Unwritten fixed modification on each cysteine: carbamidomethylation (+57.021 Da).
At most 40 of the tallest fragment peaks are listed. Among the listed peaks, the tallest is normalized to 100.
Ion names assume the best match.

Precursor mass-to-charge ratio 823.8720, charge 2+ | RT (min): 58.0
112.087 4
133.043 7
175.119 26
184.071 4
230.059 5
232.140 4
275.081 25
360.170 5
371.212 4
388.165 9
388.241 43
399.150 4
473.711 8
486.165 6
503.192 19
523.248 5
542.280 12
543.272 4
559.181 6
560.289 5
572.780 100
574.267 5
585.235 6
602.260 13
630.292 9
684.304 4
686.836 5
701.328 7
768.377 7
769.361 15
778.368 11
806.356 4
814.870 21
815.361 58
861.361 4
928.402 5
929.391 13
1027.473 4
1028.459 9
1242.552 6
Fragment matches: 112.087 is R-NH3 immonium | 133.043 is a1 | 175.119 is y1 | 275.081 is b2 | 360.170 is a3 | 371.212 is y3-NH3 | 388.165 is b3 | 388.241 is y3 | 399.150 is PEGD internal | 473.711 is y8 2+ | 486.165 is b4-NH3 | 503.192 is b4 | 523.248 is y9 2+ | 542.280 is y5-H2O | 560.289 is y5 | 572.780 is y10 2+ | 574.267 is a5 | 585.235 is b5-NH3 | 602.260 is b5 | 630.292 is y11 2+ | 684.304 is b6-NH3 | 686.836 is y12 2+ | 701.328 is b6 | 768.377 is y7-H2O | 769.361 is y7-NH3 | 814.870 is precursor-H2O 2+ | 815.361 is precursor-NH3 2+ | 861.361 is b7 | 928.402 is y8-H2O | 929.391 is y8-NH3 | 1027.473 is y9-H2O | 1028.459 is y9-NH3 | 1242.552 is y11-NH3
Leading candidate: CNIDVVCPEGDGRR
Assignment confidence: almost certain
Mods: only the fixed ones
Error: -0.4 ppm
Protein: Protease 1 (P15636)
Organism: Achromobacter lyticus
Observed mass: 1645.729 Da
Stretches of unproven order: C1-N2, P8-E9, G10-D11, G12-R13

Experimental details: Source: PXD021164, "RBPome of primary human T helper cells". Taxonomy: Homo sapiens. Experimental condition: material: CD4+ T helper cells (TH0 culture); treatment: UV crosslinking; extract: oligo-dT RNA interactome capture eluate, RNase treated. The sample was digested using trypsin. For these measurements the instrument was Q Exactive HF and fragmentation was done by HCD.